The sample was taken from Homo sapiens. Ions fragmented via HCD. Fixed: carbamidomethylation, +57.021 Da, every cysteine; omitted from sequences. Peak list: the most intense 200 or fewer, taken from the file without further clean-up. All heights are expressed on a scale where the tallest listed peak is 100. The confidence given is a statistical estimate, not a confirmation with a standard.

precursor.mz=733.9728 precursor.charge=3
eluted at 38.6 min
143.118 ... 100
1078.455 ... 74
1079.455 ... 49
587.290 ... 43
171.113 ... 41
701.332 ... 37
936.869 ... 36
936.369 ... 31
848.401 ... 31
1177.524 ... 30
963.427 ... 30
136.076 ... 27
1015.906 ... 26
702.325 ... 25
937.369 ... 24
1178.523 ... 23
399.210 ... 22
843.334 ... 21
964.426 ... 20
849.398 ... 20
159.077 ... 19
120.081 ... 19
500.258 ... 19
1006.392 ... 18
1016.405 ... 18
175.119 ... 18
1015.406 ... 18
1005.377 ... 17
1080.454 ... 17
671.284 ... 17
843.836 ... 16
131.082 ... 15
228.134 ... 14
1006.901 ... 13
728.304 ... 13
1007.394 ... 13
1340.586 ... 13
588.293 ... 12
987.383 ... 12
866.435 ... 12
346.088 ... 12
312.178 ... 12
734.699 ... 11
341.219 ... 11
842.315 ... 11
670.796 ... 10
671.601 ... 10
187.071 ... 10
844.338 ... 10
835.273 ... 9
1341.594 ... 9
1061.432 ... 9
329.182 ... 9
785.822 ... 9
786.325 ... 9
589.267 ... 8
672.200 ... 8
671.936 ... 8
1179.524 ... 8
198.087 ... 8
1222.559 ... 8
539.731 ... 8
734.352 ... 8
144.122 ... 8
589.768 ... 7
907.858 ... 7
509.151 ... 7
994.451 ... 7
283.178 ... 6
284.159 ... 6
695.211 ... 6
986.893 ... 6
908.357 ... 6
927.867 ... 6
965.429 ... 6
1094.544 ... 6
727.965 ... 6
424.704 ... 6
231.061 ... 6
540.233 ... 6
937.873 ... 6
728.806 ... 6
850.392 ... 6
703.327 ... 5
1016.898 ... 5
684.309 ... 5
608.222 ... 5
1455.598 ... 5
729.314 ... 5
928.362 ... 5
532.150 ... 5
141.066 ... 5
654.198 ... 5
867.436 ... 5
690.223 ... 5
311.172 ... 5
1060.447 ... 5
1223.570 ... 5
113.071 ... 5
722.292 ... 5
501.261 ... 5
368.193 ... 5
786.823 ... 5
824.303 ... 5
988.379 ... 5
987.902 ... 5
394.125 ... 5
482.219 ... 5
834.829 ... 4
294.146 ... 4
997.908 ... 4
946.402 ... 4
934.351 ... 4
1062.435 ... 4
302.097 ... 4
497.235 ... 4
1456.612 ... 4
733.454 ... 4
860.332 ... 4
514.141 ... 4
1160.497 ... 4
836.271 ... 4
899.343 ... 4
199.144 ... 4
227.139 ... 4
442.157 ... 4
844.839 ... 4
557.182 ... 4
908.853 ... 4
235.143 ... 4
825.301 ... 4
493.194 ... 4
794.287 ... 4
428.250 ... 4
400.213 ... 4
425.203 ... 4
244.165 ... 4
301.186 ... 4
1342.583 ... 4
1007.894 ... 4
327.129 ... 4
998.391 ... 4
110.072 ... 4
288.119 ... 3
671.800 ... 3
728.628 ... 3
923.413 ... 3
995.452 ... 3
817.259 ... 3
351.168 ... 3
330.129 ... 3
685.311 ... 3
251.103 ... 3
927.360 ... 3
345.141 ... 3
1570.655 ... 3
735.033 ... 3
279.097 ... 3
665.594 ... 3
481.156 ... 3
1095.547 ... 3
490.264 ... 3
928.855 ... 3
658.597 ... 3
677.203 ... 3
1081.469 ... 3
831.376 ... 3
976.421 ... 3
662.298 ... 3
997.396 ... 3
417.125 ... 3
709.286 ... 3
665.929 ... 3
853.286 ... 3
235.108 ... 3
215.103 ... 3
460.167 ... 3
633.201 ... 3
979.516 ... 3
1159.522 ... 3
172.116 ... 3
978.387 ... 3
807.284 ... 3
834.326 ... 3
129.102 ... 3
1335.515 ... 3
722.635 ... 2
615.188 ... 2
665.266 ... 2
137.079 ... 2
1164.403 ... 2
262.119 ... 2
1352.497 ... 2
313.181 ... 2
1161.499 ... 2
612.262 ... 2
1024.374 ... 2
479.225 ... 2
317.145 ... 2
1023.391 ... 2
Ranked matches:
- GLGTGEDDDYVDDFNSTSHR: 0.99
Modifications: none
Theoretical neutral mass: 2198.8988 Da
Share of listed intensity explained: 76%
Backbone bonds with an ion: 18 of 19
Observed mass: 2198.897 Da
Explained peaks: 143.118 is a_2, 1078.455 is y_9, 1079.455 is y_9 M+1, 587.290 is y_5, 171.113 is b_2, 701.332 is y_6, 936.869 is y_16(2+) M+1, 936.369 is y_16(2+), 848.401 is y_7, 1177.524 is y_10, 963.427 is y_8, 136.076 is Imm-Y, 1015.906 is y_18(2+) M+1, 937.369 is y_16(2+) M+2, 1178.523 is y_10 M+1, 399.210 is y_3, 843.334 is y_14(2+), 964.426 is y_8 M+1, 849.398 is y_7 M+1, 159.077 is int. GT, 120.081 is Imm-F, 500.258 is y_4, 1006.392 is y_18-H2O(2+), 1016.405 is y_18(2+) M+2, 175.119 is y_1, 1015.406 is y_18(2+), 1005.377 is b_10-H2O, 1080.454 is y_9 M+2, 843.836 is y_14(2+) M+1, 131.082 is int. GT-CO, 228.134 is b_3, 1006.901 is y_18-H2O(2+) M+1, 728.304 is y_12(2+), 1007.394 is y_18-H2O(2+) M+2, 1340.586 is y_11, 588.293 is y_5 M+1, 346.088 is int. DDD, 312.178 is y_2, 842.315 is b_9-H2O, 670.796 is y_11(2+), 187.071 is int. GE, 844.338 is y_14(2+) M+2, 1341.594 is y_11 M+1, 1061.432 is y_9-NH3, 329.182 is b_4, 785.822 is y_13(2+), 786.325 is y_13(2+) M+1, 589.267 is y_10(2+), 1179.524 is y_10 M+2, 539.731 is y_9(2+), 144.122 is a_2 M+1, 589.768 is y_10(2+) M+1, 907.858 is y_15(2+), 509.151 is int. DDDY, 986.893 is y_17(2+), 908.357 is y_15(2+) M+1, 927.867 is y_16-H2O(2+) M+1, 965.429 is y_8 M+2, 727.965 is parent-H2O(3+), 424.704 is y_7(2+), 231.061 is int. DD, 540.233 is y_9(2+) M+1, 937.873 is y_16(2+) M+3, 728.806 is y_12(2+) M+1, 1016.898 is y_18(2+) M+3, 684.309 is y_6-NH3, 729.314 is y_12(2+) M+2, 928.362 is y_16-H2O(2+) M+2, 141.066 is int. GT-H2O, 311.172 is b_4-H2O, 1060.447 is y_9-H2O, 501.261 is y_4 M+1, 368.193 is b_5-H2O, 786.823 is y_13(2+) M+2, 394.125 is int. DDY, 482.219 is y_8(2+), 834.829 is y_14-NH3(2+), 294.146 is y_5(2+), 946.402 is y_8-NH3, 1062.435 is y_9-NH3 M+1, 302.097 is int. GED, 497.235 is b_6-H2O, 860.332 is b_9, 1160.497 is y_10-NH3, 899.343 is y_15-NH3(2+), 844.839 is y_14(2+) M+3, 908.853 is y_15(2+) M+2, 493.194 is int. DDYV, 400.213 is y_3 M+1, 425.203 is y_7(2+) M+1, 301.186 is a_4, 1007.894 is y_18-H2O(2+) M+3, 110.072 is Imm-H, 288.119 is int. TGE, 351.168 is y_6(2+), 330.129 is int. VDD, 685.311 is y_6-NH3 M+1, 251.103 is int. DY-CO, 927.360 is y_16-H2O(2+), 345.141 is int. GTGE, 279.097 is int. DY, 831.376 is y_7-NH3, 417.125 is int. GEDD, 215.103 is int. VD, 1159.522 is y_10-H2O, 172.116 is b_2 M+1, 978.387 is y_17-NH3(2+), 834.326 is y_14-H2O(2+), 137.079 is Imm-Y M+1, 262.119 is int. FN, 313.181 is y_2 M+1, 1161.499 is y_10-NH3 M+1, 612.262 is b_7-H2O, 1023.391 is b_10